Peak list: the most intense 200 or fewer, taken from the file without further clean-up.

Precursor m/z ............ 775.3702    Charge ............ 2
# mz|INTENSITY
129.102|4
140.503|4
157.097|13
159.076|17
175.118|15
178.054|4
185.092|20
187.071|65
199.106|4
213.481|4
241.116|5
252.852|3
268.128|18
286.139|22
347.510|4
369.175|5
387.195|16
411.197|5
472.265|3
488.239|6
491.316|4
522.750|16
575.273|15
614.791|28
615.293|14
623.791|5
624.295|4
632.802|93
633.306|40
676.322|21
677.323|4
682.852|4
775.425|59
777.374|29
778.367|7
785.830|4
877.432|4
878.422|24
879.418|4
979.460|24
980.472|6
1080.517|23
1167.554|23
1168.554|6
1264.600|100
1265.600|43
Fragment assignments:
175.118 y1 +R
387.195 y3 +PN[+0.9840]
488.239 y4 +T
575.273 y5 +S
676.322 y6 +T
777.374 y7 +T
878.422 y8 +T
979.460 y9 +T
1080.517 y10 +T
1167.554 y11 +S
1264.600 y12 +P
632.802 y12^2
187.071 b2 +DA
286.139 b3 +V
623.791 y12-H2O^2
268.128 b3-H2O
159.076 a2
157.097 internal-PS-CO
185.092 internal-PS
199.106 internal-TP
624.295 y12-H2O^2+i
633.306 y12^2+i
677.323 y6+i
879.418 y8+i
980.472 y9+i
1168.554 y11+i
1265.600 y12+i
Possible peptides:
  DAVPSTTTTTSTPN[+0.9840]R, probability 0.98
Monoisotopic mass: 1548.7267 Da
Precursor error: -0.6 ppm
Share of listed intensity explained: 79%
Bond coverage: 12 of 14
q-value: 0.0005

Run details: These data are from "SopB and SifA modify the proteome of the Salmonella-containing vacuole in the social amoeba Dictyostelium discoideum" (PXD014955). Species in the dataset: Dictyostelium discoideum and Salmonella enterica subsp. enterica serovar Typhimurium str. 14028S. Recorded for this sample: fraction: gel slice 3. The digesting enzyme was trypsin. MS2 spectra: HCD, acquired on Q Exactive.